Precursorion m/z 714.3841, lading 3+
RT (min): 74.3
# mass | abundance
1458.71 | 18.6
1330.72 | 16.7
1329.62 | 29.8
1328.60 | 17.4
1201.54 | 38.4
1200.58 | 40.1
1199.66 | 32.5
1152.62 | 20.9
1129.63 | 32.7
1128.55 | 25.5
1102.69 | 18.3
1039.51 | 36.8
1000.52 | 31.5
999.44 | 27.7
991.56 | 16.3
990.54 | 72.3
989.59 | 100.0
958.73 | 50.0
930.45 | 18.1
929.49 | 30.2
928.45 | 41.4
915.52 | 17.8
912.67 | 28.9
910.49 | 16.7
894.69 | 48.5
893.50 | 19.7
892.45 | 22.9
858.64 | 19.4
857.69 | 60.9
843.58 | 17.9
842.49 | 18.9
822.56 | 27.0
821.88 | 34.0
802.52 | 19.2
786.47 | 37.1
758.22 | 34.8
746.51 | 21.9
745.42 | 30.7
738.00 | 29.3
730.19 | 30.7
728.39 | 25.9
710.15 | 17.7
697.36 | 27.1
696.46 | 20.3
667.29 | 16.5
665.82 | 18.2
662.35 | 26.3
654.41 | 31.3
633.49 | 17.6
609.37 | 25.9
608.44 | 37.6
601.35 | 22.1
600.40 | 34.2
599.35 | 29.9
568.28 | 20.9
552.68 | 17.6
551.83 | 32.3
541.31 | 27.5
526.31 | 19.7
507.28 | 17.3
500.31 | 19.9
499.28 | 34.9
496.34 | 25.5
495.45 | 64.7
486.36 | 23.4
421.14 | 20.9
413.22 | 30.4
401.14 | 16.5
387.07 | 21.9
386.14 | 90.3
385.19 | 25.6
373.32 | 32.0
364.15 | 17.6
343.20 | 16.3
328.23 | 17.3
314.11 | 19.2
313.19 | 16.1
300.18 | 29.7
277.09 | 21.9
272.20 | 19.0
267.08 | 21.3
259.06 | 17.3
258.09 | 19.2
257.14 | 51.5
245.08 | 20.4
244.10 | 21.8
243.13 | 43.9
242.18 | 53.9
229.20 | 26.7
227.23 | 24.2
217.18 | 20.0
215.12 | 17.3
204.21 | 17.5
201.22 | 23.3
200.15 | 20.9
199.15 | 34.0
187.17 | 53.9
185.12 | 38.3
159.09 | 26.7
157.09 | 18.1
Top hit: [Formyl]-DIEIKPSVELPFHTFNVK
Confidence: highly likely
Runners-up: n/a
Elemental formula: C100H153N23O29 | Error: +4.7 ppm | Protein's organism: Homo sapiens | Stretches of unproven order: P6-V8, F15-K18
Labelled peaks: 507.28 y4, 608.44 y5, 745.42 y6, 373.32 y6++, 892.45 y7, 989.59 y8, 495.45 y8++, 1102.69 y9, 551.83 y9++, 758.22 y13++, 821.88 y14++, 999.44 y17++, 257.14 b2, 386.14 b3, 499.28 b4, 314.11 b5++, 910.49 b8, 1039.51 b9, 1152.62 b10, 343.20 y3-NH3, 728.39 y6-NH3, 599.35 a5, 696.46 a6, 229.20 y2-NH3 or a2, 665.82 y11++ or b17+++, 387.07 b3 M+1, 990.54 y8 M+1

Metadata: The sample was sourced from Homo sapiens. The protein sample was treated with trypsin for digestion. Setup: Orbitrap Fusion Lumos, HCD. Low-resolution MS/MS; allow 0.5 m/z on fragment masses.